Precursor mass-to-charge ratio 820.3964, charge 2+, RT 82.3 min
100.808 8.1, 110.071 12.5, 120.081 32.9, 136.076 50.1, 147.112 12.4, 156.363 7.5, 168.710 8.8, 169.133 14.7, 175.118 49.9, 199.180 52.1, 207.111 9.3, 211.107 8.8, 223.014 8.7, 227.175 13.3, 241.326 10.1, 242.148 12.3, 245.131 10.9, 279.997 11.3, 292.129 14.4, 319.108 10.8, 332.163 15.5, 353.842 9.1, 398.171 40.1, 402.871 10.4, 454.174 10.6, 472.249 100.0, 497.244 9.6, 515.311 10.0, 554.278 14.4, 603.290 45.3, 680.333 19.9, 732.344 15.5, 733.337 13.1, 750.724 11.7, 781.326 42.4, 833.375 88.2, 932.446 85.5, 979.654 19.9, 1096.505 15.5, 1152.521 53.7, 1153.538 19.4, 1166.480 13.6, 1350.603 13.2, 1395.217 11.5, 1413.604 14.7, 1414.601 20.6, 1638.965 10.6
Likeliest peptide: ILGGM(ox)GYVTEMPAER
Est. probability: 99%
PTMs: oxidation on M5
Chemical formula: C70H114N18O23S2
Error: +2.2 ppm
Explained intensity: 53%
Backbone bonds with an ion: 7 of 14
Species: Homo sapiens
Neutral mass: 1638.778 Da
Order not fixed by the main ion series: G3-M5, G6-Y7, T9-E10, P12-E14
Interpreted peaks: y(4) = 472.249 | y(7) = 833.375 | y(8) = 932.446 | y(10) = 1152.521 | a(2) = 199.180 | Imm-Y = 136.076 | y(1) = 175.118 | y(5) = 603.290 | y(13) isotope = 1414.601 | y(13) = 1413.604 | b(2) = 227.175 | int GGM(ox)G = 319.108

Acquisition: Sample: Homo sapiens. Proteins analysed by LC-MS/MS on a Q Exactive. Conditions of this sample: method: Q Exactive, LC-MS/MS. Peptide fragmentation: HCD.